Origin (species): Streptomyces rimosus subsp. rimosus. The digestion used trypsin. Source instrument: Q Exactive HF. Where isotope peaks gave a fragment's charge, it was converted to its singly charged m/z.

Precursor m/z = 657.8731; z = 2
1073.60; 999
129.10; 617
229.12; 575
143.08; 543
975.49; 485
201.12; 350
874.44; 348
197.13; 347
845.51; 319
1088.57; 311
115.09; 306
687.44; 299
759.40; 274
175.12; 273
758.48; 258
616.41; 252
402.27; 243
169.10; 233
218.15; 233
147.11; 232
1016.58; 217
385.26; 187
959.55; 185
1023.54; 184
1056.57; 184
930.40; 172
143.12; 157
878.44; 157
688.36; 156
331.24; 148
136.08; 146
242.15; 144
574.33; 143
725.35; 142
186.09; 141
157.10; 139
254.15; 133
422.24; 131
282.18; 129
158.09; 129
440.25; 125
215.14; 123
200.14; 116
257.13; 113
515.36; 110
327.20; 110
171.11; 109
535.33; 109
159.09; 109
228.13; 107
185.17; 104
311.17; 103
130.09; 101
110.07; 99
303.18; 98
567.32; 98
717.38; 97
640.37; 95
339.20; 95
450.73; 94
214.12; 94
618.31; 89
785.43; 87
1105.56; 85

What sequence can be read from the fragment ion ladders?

The neutral mass of the precursor (m/z 657.8731, 2+) is 1313.732 Da.

In the y series, reading runs from the C-terminus and begins at water plus a proton (19.018):
y1 147.11: +128.09 = K
y2 218.15: +71.04 = A
y3 331.24: +113.09 = L/I
y4 402.27: +71.03 = A
y5 515.36: +113.09 = L/I
y6 616.41: +101.05 = T
y7 687.44: +71.03 = A
y8 758.48: +71.04 = A
y9 845.51: +87.03 = S
y10 959.55: +114.04 = N
y11 1016.58: +57.03 = G
y12 1073.60: +57.02 = G
From the last y ion to the whole peptide (MH+): 241.14 = a mass that would fit L/I + Q

Series: b; read from: N-terminus; start: a proton (1.007):
b2 143.08: +142.07 = possibly A + A
b3 242.15: +99.07 = V

So far the sequence reads [142.07 Da]VGGNSAATLALAK, with masses in place of the unread parts. L = Leu or Ile.

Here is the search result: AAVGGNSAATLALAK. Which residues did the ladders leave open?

142.07: AA, 142.074 by calculation
Whole peptide: calculated 1313.730 Da, measured 1313.732.

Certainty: confident, 99%
Marked peaks: a2 = 115.09; y1-H2O = 129.10; y1-NH3 = 130.09; b2 = 143.08; y1 = 147.11; y2-H2O = 200.14; y2-NH3 = 201.12; int(VGG) = 214.12; y2 = 218.15; int(AVG) = 228.13; b3 = 242.15; y3 = 331.24; y4 = 402.27; y5 = 515.36; y6 = 616.41; y7 = 687.44; y8 = 758.48; y9 = 845.51; y10 = 959.55; y11 = 1016.58; y12-NH3 = 1056.57; y12 = 1073.60